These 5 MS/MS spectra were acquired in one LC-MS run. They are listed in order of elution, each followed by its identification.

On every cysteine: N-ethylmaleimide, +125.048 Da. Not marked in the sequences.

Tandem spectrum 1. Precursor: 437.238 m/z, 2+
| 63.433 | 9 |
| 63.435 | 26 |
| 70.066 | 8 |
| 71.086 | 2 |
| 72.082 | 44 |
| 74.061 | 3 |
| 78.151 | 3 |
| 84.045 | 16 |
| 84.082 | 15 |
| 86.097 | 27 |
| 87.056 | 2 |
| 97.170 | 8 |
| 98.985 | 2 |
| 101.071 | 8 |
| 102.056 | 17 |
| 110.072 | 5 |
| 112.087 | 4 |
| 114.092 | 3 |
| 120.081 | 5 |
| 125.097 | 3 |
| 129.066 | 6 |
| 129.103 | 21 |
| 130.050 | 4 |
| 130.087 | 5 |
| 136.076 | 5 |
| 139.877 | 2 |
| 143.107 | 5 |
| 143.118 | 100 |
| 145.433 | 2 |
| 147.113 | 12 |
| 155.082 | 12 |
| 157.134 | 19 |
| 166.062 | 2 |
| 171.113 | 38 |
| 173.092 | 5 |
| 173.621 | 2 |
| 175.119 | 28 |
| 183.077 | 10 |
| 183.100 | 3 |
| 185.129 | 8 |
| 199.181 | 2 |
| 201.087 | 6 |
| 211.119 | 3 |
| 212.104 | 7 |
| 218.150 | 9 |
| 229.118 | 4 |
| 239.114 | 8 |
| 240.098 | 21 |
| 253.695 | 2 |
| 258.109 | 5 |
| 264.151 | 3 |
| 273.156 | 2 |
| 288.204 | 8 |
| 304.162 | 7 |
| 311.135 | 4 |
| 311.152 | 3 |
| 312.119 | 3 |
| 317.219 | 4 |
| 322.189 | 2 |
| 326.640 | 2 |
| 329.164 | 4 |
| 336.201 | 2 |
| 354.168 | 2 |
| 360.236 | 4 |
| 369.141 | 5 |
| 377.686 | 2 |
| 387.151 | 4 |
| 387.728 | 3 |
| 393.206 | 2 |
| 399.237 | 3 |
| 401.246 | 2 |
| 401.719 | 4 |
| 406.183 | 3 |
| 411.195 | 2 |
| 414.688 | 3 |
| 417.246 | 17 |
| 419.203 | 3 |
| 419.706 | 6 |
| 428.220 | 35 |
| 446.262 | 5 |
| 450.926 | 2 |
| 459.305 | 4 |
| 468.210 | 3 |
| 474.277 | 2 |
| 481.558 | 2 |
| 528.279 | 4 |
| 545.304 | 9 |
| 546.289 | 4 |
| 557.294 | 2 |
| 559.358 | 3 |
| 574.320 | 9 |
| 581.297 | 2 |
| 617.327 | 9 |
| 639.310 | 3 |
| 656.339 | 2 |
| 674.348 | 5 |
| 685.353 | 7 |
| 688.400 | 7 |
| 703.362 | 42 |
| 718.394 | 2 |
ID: AVEQEVAK
Probability correct: 99%
Modifications: none; Protein: ATP binding cassette subfamily A member 3, isoform B (Abca3, Q9VRG4)
Annotated peaks: {"immonium V": 72.082, "immonium E-H2O": 84.045, "immonium K-NH3": 84.082, "immonium Q": 101.071, "immonium E": 102.056, "y1-H2O": 129.103, "y1-NH3": 130.087, "a2": 143.118, "y1": 147.113, "b2": 171.113, "y2": 218.150, "y3": 317.219, "EQE-H2O internal": 369.141, "EQE internal": 387.151, "y7-NH3++": 393.206, "y7++": 401.719, "y4": 446.262, "y5-NH3": 557.294, "y5": 574.320, "y6-H2O": 685.353, "y6": 703.362}

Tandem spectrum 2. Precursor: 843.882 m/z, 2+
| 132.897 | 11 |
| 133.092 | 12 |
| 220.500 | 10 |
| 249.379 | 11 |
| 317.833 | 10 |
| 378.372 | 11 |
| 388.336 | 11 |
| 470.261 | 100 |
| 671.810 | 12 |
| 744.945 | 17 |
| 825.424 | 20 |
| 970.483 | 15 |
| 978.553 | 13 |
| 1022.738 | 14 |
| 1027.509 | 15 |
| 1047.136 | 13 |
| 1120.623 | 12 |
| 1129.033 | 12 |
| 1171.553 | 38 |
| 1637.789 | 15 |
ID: SGNEQGSGSVEGQPPEK
Probability correct: 90%
Modifications: none; Protein: Kismet, isoform C (kis, B7Z002)
Annotated peaks: {"y4": 470.261, "y9": 970.483, "y10": 1027.509, "y12": 1171.553}

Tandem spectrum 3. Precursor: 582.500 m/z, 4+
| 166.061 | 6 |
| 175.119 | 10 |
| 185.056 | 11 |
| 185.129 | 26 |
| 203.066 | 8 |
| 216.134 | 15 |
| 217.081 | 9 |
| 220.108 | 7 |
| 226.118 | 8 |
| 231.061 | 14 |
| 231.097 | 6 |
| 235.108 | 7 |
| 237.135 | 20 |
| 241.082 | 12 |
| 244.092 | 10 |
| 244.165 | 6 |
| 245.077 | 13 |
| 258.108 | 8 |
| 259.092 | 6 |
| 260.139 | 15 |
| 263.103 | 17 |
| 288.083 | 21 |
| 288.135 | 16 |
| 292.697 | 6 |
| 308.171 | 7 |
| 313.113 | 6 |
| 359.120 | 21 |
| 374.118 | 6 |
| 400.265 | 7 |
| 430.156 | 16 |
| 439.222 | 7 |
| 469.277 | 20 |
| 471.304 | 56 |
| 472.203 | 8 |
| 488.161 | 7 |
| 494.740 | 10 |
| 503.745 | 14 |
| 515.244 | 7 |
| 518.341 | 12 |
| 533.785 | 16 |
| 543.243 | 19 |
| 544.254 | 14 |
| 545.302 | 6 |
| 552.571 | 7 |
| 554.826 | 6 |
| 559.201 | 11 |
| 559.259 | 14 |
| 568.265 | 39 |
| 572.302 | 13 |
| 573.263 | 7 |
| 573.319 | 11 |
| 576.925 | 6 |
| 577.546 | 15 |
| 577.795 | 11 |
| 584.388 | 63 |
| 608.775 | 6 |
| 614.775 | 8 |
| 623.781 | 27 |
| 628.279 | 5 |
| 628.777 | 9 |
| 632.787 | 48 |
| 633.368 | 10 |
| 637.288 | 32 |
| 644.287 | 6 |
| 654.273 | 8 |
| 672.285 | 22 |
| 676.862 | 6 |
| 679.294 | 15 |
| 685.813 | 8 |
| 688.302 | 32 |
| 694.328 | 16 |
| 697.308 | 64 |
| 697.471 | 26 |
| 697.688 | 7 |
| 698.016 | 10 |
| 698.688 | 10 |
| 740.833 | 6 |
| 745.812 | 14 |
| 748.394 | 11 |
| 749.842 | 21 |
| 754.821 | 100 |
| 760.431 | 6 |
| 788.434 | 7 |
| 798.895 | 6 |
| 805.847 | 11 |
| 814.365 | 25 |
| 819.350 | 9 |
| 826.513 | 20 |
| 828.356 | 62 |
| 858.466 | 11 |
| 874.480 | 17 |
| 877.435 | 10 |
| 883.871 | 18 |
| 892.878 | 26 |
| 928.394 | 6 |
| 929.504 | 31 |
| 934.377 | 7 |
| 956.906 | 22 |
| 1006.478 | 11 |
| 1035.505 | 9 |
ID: AIDDGAEFDEEEEEDDSKRK
Probability correct: 99%
Modifications: none; Protein: ATP-dependent helicase brm (brm, P25439)
Annotated peaks: {"DS-H2O internal": 185.056, "b2": 185.129, "DS internal": 203.066, "SK internal": 216.134, "DE-CO internal": 217.081, "DD internal": 231.061, "EE-CO internal": 231.097, "FD-CO internal": 235.108, "EE-H2O internal": 241.082, "DGA internal": 244.092, "DE internal": 245.077, "GAE internal": 258.108, "EE internal": 259.092, "FD internal": 263.103, "DDG internal": 288.083, "DDGA internal": 359.120, "DEE internal": 374.118, "y7++": 439.222, "b5": 472.203, "y8-H2O++": 494.740, "y8++": 503.745, "a6": 515.244, "y4": 518.341, "b6": 543.243, "y13+++": 552.571, "y9-H2O++": 559.259, "y9++": 568.265, "y10-H2O++": 623.781, "y10++": 632.787, "y5": 633.368, "a7": 644.287, "b7-H2O": 654.273, "b7": 672.285, "y11-H2O++": 688.302, "y11++": 697.308, "y12-H2O++": 745.812, "y6": 748.394, "y12++": 754.821, "b8": 819.350, "y13++": 828.356, "y7": 877.435, "y14-H2O++": 883.871, "y14++": 892.878, "y15++": 928.394, "b9": 934.377, "y16++": 956.906, "y8": 1006.478}

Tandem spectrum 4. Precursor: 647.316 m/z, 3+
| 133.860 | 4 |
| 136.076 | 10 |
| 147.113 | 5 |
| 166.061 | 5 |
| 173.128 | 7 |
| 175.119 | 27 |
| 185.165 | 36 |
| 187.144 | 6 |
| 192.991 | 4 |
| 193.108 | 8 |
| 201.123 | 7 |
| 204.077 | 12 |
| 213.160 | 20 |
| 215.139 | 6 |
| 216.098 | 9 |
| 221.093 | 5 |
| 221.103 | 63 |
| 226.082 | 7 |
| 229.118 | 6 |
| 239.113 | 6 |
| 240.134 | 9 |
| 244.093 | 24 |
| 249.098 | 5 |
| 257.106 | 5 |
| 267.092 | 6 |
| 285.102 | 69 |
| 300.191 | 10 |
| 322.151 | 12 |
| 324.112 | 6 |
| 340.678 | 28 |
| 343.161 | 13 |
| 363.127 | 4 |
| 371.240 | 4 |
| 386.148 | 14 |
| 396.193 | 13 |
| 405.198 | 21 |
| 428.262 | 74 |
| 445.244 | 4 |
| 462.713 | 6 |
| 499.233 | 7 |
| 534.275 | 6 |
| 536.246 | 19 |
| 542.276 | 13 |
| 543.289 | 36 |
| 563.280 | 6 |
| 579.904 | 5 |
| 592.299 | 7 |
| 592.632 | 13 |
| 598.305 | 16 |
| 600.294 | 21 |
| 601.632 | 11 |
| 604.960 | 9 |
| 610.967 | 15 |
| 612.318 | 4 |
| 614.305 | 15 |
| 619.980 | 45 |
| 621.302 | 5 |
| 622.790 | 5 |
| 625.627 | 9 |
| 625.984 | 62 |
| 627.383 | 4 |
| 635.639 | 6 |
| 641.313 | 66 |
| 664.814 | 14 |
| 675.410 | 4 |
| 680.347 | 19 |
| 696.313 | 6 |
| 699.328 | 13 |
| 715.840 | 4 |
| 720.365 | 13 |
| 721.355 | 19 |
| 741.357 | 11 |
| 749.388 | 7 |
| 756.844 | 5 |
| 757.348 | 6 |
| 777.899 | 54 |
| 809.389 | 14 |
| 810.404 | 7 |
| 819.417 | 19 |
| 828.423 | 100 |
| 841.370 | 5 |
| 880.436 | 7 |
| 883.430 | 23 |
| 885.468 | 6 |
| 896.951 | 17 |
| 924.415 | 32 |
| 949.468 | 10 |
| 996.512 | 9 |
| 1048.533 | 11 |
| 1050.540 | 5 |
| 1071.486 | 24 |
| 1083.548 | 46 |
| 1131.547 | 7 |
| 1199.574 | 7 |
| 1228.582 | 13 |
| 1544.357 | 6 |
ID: M[+15.9949]HTLLEKFDEHDGPVR
Probability correct: 99%
Modifications: oxidation on M1; Protein: Coatomer subunit alpha (alphaCOP, O77285)
Annotated peaks: {"y1": 175.119, "TL-CO internal": 187.144, "TL internal": 215.139, "b2-CH4SO": 221.103, "HT internal": 239.113, "a2": 257.106, "b2-H2O": 267.092, "b2": 285.102, "b3-CH4SO": 322.151, "y6++": 340.678, "y3": 371.240, "b3": 386.148, "y7-H2O++": 396.193, "y7++": 405.198, "y4": 428.262, "y8++": 462.713, "b4": 499.233, "y9++": 536.246, "y5": 543.289, "y15+++": 598.305, "y10++": 600.294, "b5": 612.318, "precursor-CH4SO+++": 625.984, "precursor-H2O+++": 641.313, "y11++": 664.814, "y6": 680.347, "b11++": 699.328, "y12++": 721.355, "b6": 741.357, "b12++": 756.844, "b12++ isotope": 757.348, "y13++": 777.899, "y7": 809.389, "y14-H2O++": 819.417, "y14++": 828.423, "y15++": 896.951, "y8": 924.415, "y9": 1071.486, "b9": 1131.547, "y10": 1199.574}

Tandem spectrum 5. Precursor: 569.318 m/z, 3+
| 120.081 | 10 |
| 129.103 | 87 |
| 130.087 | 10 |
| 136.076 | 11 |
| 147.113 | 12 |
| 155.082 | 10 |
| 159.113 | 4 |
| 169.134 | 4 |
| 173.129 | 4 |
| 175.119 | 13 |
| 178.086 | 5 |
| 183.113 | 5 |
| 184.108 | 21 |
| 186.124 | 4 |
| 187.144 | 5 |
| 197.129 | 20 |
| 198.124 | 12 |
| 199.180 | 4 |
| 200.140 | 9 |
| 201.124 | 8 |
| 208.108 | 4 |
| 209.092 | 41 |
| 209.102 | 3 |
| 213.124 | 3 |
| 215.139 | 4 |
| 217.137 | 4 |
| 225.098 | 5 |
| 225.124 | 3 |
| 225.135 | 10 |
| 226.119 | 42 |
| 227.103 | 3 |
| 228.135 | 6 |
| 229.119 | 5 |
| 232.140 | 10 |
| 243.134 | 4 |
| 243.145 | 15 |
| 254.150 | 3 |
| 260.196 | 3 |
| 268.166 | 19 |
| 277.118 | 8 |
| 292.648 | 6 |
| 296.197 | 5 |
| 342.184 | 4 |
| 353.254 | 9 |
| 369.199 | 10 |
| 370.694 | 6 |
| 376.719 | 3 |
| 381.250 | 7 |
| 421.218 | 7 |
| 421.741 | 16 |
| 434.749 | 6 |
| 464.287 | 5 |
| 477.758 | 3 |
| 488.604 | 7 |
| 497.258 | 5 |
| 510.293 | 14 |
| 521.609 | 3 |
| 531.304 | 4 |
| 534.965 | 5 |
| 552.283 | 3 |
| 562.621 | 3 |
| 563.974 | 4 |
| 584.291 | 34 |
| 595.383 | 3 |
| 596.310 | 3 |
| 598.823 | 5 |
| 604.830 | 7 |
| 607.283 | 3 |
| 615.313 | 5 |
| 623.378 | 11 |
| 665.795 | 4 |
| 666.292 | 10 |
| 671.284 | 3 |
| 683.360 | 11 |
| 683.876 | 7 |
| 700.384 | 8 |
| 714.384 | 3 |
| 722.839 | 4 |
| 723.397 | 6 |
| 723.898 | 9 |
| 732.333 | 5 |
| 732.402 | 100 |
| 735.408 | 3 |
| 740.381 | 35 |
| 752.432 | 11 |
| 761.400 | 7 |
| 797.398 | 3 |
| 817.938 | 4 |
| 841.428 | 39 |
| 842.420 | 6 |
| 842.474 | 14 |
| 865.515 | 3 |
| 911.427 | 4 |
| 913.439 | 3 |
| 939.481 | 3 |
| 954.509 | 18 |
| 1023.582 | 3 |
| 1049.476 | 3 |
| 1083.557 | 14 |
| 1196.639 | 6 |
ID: NKPGLLELTGVSQHGR
Probability correct: 99%
Modifications: none; Protein: Nuclear pore complex protein Nup154 (Nup154, Q9V463)
Annotated peaks: {"PG internal": 155.082, "y1": 175.119, "LT-CO internal": 187.144, "LT-H2O internal": 197.129, "LT internal": 215.139, "LE-H2O internal": 225.124, "b2-H2O": 225.135, "b2-NH3": 226.119, "y2": 232.140, "LE internal": 243.134, "b2": 243.145, "PGL internal": 268.166, "y5++": 292.648, "y6++": 342.184, "y3": 369.199, "y7++": 370.694, "b7++": 376.719, "PGLL internal": 381.250, "y8++": 421.218, "y9++": 477.758, "y14+++": 488.604, "y4": 497.258, "PGLLE internal": 510.293, "y15+++": 531.304, "y5": 584.291, "y11++": 598.823, "PGLLEL internal": 623.378, "y6": 683.360, "y13++": 683.876, "y14-H2O++": 723.397, "y14-H2O++ isotope": 723.898, "y14++": 732.402, "b7-NH3": 735.408, "y7": 740.381, "b7": 752.432, "y8": 841.428, "b8": 865.515, "y9": 954.509, "b10": 1023.582, "y10": 1083.557, "y11": 1196.639}

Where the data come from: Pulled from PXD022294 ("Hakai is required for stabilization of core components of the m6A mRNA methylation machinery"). Organism: Drosophila melanogaster. S2R+ cells depleted by dsRNA over 6 days, MG132 for 6 h before RIPA lysis; SILAC heavy/light lysates mixed 1:1, in-gel trypsin digestion, C18 StageTips; LC-MS/MS on Q Exactive Plus, MaxQuant quantification. Recorded for this sample: strain: S2R+; material: cells; genotype: control knockdown (lacZ dsRNA). Digestion was done with trypsin. How were the spectra acquired? On Q Exactive Plus, using HCD.